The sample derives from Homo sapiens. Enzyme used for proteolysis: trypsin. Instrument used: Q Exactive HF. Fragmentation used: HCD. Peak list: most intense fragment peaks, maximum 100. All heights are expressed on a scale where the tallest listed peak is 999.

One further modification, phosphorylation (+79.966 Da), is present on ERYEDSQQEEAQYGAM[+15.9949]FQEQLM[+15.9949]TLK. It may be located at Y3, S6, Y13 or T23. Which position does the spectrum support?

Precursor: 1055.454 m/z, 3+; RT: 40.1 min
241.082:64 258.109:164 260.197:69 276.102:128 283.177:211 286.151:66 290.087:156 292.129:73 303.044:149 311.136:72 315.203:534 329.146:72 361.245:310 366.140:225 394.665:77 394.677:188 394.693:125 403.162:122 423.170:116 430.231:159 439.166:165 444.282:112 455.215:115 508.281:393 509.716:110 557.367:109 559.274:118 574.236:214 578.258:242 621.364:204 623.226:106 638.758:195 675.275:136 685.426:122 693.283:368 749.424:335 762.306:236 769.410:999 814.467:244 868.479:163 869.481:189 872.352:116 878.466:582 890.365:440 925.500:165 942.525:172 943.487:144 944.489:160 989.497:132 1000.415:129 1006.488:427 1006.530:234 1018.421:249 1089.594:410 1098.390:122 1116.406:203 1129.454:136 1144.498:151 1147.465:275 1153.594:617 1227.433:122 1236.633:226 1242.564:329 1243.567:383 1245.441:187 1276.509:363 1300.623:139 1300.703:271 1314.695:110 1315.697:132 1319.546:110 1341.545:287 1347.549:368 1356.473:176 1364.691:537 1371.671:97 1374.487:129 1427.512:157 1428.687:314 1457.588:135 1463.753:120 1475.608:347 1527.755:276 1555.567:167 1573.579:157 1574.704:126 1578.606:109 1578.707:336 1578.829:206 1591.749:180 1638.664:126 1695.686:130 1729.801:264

The ion evidence from b4 at 578.258 and b5 at 693.283 matches a modified S6 and not a modification on Y3. The fragment evidence, b8 at 1116.406, b9 at 1245.441 and y13 at 1591.749, agrees with S6 but not with Y13. Ion(s) y4 at 508.281, y7 at 878.466 and y9 at 1153.594: match for S6, no match for T23. Modification site S6, peptide ERYEDS[+79.9663]QQEEAQYGAM[+15.9949]FQEQLM[+15.9949]TLK.

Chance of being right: 90%
Labelled peaks: y2 260.197 | y3 361.245 | y4 508.281 | y5 621.364 | y6 749.424 | y7 878.466 | y8 1006.530 | y9 1153.594 | y10 1300.623 | y11 1371.671 | y12 1428.687 | y13 1591.749 | b2 286.151 | b4 578.258 | b5 693.283 | b8 1116.406 | b9 1245.441 | b9^2 623.226 | b10 1374.487 | b12 1573.579 | y4-CH4SO 444.282 | y5-CH4SO 557.367 | y6-CH4SO 685.426 | y7-CH4SO 814.467 | y8-CH4SO 942.525 | y8-NH3 989.497 | y9-CH4SO 1089.594 | y10-CH4SO 1236.633 | y12-CH4SO 1364.691 | y13-CH4SO 1527.755 | b5-H2O 675.275 | b6-H3PO4 762.306 | b7-H3PO4 890.365 | b8-H3PO4 1018.421 | b8-H2O 1098.390 | b8-H3PO4^2 509.716 | b9-H3PO4 1147.465 | b9-H2O 1227.433 | b9-H3PO4^2 574.236 | b10-H3PO4 1276.509 | b10-H2O 1356.473 | b10-H3PO4^2 638.758 | b11-H3PO4 1347.549 | b11-H2O 1427.512 | b12-H3PO4 1475.608 | b12-H2O 1555.567 | b13-H3PO4 1638.664 | b14-H3PO4 1695.686 | int(QE) 258.109 | int(GAM[+15.9949]) 276.102 | int(QY) 292.129 | int(EAQ-H2O) 311.136 | int(EAQ) 329.146 | int(M[+15.9949]FQ) 423.170 | int(YGAM[+15.9949]) 439.166